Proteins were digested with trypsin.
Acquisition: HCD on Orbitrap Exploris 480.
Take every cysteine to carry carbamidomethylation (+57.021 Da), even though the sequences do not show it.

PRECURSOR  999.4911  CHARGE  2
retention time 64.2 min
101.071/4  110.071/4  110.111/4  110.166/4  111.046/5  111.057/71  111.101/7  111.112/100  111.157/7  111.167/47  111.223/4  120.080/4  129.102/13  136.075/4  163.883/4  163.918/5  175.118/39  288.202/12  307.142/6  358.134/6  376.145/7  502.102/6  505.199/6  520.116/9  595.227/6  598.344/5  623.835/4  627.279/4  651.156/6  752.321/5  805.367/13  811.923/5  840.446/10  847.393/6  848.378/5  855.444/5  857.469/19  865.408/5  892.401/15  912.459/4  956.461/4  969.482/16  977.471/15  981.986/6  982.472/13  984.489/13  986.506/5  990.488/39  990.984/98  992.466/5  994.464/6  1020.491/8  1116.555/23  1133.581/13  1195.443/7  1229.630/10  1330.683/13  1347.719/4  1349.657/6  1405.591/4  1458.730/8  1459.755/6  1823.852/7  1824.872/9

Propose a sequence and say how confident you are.
SSNSFQTLFENQNGRIR (0.99)

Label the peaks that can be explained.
{"y1 +R": 175.118, "y2 +I": 288.202, "y7": 857.469, "y8 +E": 986.506, "y9 +F": 1133.581, "y10++ +L": 623.835, "y11 +T": 1347.719, "y13++ +FQ": 811.923, "y14++ +S": 855.444, "y15++ +N": 912.459, "b4": 376.145, "b7 +FQT": 752.321, "b8 +L": 865.408, "b16": 1823.852, "y5-NH3": 598.344, "y7-NH3": 840.446, "y8-NH3": 969.482, "y9-NH3": 1116.555, "y10-NH3": 1229.630, "y11-NH3": 1330.683, "y12-NH3": 1458.730, "b4-H2O": 358.134, "b5-H2O": 505.199, "b8-H2O": 847.393, "b8-NH3": 848.378, "b9-H2O": 994.464, "prec-H2O++": 990.488, "prec-NH3++": 990.984, "immonium Q": 101.071, "immonium F": 120.080}

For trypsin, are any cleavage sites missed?
1: after R15.

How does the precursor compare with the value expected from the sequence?
Since the calculated m/z is 999.4930, the error works out to -1.9 ppm.

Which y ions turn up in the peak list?
y1, y2, y7, y8, y9, y10, y11, y13, y14 and y15.

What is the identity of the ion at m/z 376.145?
m/z 376.145 is identified as b4, representing the first 4 residues (SSNS), charge 1+.